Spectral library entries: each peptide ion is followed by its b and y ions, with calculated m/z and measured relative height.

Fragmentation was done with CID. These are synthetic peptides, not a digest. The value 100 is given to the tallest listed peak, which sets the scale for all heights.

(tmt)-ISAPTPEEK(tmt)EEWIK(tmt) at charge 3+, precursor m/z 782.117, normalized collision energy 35
343.254 39 b(1)
376.276 45 y(1)
402.744 5 y(4)++
430.286 42 b(2)
489.360 23 y(2)
501.323 56 b(3)
598.376 3 b(4)
645.895 52 y(6)++
675.439 48 y(3)
699.424 27 b(5)
706.414 26 b(9)++
710.416 45 y(7)++
770.935 18 b(10)++
804.482 26 y(4)
823.464 47 y(9)++
835.456 44 b(11)++
873.988 3 y(10)++
922.514 100 y(11)++
925.519 22 b(7)
928.496 45 b(12)++
933.524 17 y(5)
958.032 21 y(12)++
985.038 58 b(13)++
1001.549 87 y(13)++
1054.562 20 b(8)
1290.782 4 y(6)
1419.825 2 y(7)
1540.862 1 b(10)
1645.920 5 y(9)
1669.905 2 b(11)
1844.021 3 y(11)

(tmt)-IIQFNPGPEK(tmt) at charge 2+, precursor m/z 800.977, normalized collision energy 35
343.254 22 b(1)
376.276 40 y(1)
378.726 1 y(5)++
435.748 1 y(6)++
456.338 22 b(2)
505.318 3 y(2)
573.311 18 y(8)++
584.397 28 b(3)
602.371 12 y(3)
629.853 5 y(9)++
659.393 18 y(4)
731.465 20 b(4)
756.445 100 y(5)
845.508 57 b(5)
870.488 14 y(6)
942.561 16 b(6)
999.582 10 b(7)
1017.557 16 y(7)
1096.635 6 b(8)
1145.615 18 y(8)
1225.678 15 b(9)
1258.699 27 y(9)

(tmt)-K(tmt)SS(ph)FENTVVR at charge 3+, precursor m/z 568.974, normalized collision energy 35
175.119 28 y(1)
274.187 5 y(2)
294.677 31 y(5)++
337.734 24 b(2)++
359.198 2 y(6)++
373.256 12 y(3)
421.233 14 b(3)++
432.732 4 y(7)++
474.303 16 y(4)
494.767 10 b(4)++
516.232 17 y(8)++
559.288 57 b(5)++
587.428 10 b(1)
588.346 44 y(5)
616.310 17 b(6)++
674.460 3 b(2)
716.368 71 b(8)++
717.389 91 y(6)
765.902 100 b(9)++
864.457 91 y(7)
1031.456 4 y(8)
1118.488 4 y(9)

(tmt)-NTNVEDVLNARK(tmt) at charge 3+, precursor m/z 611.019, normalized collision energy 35
302.211 2 y(3)++
344.213 4 b(1)
359.232 1 y(4)++
376.276 10 y(1)
415.774 2 y(5)++
445.261 2 b(2)
465.308 100 y(6)++
522.822 16 y(7)++
559.304 6 b(3)
587.343 4 y(8)++
636.877 2 y(9)++
658.372 8 b(4)
693.899 5 y(10)++
717.457 2 y(4)
728.391 6 b(11)++
744.423 13 y(11)++
787.415 8 b(5)
830.541 7 y(5)
902.442 54 b(6)
929.609 2 y(6)
1001.510 5 b(7)
1114.594 2 b(8)

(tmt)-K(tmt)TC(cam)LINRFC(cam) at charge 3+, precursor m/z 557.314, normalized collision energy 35
179.048 18 y(1)
294.218 23 b(1)++
326.117 20 y(2)
344.742 11 b(2)++
411.718 5 y(6)++
424.757 41 b(3)++
481.299 100 b(4)++
482.218 20 y(3)
491.733 9 y(7)++
537.841 100 b(5)++
542.257 43 y(8)++
587.428 23 b(1)
594.862 64 b(6)++
596.261 39 y(4)
672.913 18 b(7)++
709.345 34 y(5)
746.447 11 b(8)++
822.429 25 y(6)
961.591 5 b(4)
982.460 11 y(7)
1083.507 23 y(8)

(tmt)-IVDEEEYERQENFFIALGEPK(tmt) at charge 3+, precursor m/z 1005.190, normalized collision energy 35
343.254 7 b(1)
376.276 7 y(1)
442.323 6 b(2)
473.328 82 y(2)
557.350 34 b(3)
602.371 5 y(3)
659.393 36 y(4)
686.392 7 b(4)
696.846 6 b(9)++
747.414 1 y(11)++
760.875 2 b(10)++
772.477 19 y(5)
811.443 5 y(12)++
815.435 10 b(5)
825.396 20 b(11)++
843.514 32 y(6)
882.418 9 b(12)++
889.494 9 y(13)++
944.477 15 b(6)
954.015 5 y(14)++
955.952 13 b(13)++
956.598 36 y(7)
1029.486 69 b(14)++
1035.547 17 y(15)++
1086.028 68 b(15)++
1100.068 12 y(16)++
1103.666 8 y(8)
1107.541 7 b(7)
1121.547 100 b(16)++
1164.589 16 y(17)++
1178.089 52 b(17)++
1206.600 26 b(18)++
1229.110 50 y(18)++
1236.583 13 b(8)
1250.735 4 y(9)
1271.121 74 b(19)++
1286.624 11 y(19)++
1319.647 2 b(20)++
1336.158 23 y(20)++
1364.778 7 y(10)
1392.684 9 b(9)
1493.820 1 y(11)
1621.879 2 y(12)
1649.786 2 b(11)
1763.828 1 b(12)
1910.897 1 b(13)

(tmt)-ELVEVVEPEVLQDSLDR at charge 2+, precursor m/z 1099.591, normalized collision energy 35
359.213 9 b(1)
472.297 21 b(2)
473.254 6 y(8)++
490.262 21 y(4)
571.365 30 b(3)
586.301 3 y(10)++
650.823 3 y(11)++
700.408 58 b(4)
733.348 6 y(6)
799.476 55 b(5)
814.412 9 y(14)++
846.432 15 y(7)
863.947 9 y(15)++
898.545 52 b(6)
920.489 6 y(16)++
945.500 21 y(8)
1027.587 91 b(7)
1074.543 15 y(9)
1171.595 100 y(10)
1253.683 9 b(9)
1300.638 36 y(11)
1352.751 21 b(10)
1399.706 39 y(12)
1465.835 6 b(11)
1498.775 18 y(13)
1593.894 3 b(12)
1627.817 24 y(14)
1708.921 18 b(13)
1726.886 12 y(15)
1839.970 12 y(16)

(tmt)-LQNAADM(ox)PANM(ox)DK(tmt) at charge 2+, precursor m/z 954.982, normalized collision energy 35
376.276 44 y(1)
727.430 11 b(5)
842.457 100 b(6)
920.471 33 y(6)
989.492 11 b(7)
1067.506 44 y(7)
1533.688 22 b(12)

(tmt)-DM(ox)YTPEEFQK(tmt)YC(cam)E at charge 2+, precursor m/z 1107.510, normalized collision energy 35
345.197 33 b(1)
655.296 11 b(3)
756.344 22 b(4)
828.412 22 y(4)
872.437 33 b(10)++
953.969 33 b(11)++
956.471 11 y(5)
982.439 11 b(6)
1033.984 33 b(12)++
1232.582 22 y(7)
1458.677 100 y(9)
1559.725 22 y(10)
1869.824 11 y(12)

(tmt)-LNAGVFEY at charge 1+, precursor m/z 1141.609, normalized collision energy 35
343.254 4 b(1)
457.297 19 b(2)
458.192 2 y(3)
528.334 19 b(3)
557.261 2 y(4)
585.356 44 b(4)
684.424 71 b(5)
799.362 2 y(7)
831.493 48 b(6)
960.535 100 b(7)

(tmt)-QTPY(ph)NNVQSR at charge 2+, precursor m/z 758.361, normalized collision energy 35
262.151 9 y(2)
358.229 49 b(1)
359.186 12 y(6)++
390.210 13 y(3)
459.276 77 b(2)
480.700 1 y(7)++
489.278 10 y(4)
529.227 5 y(8)++
556.329 5 b(3)
579.751 5 y(9)++
603.321 10 y(5)
717.364 9 y(6)
799.359 3 b(4)
913.402 5 b(5)
960.393 6 y(7)
1027.445 8 b(6)
1057.446 100 y(8)
1126.513 11 b(7)
1158.494 41 y(9)
1254.572 10 b(8)
1341.604 8 b(9)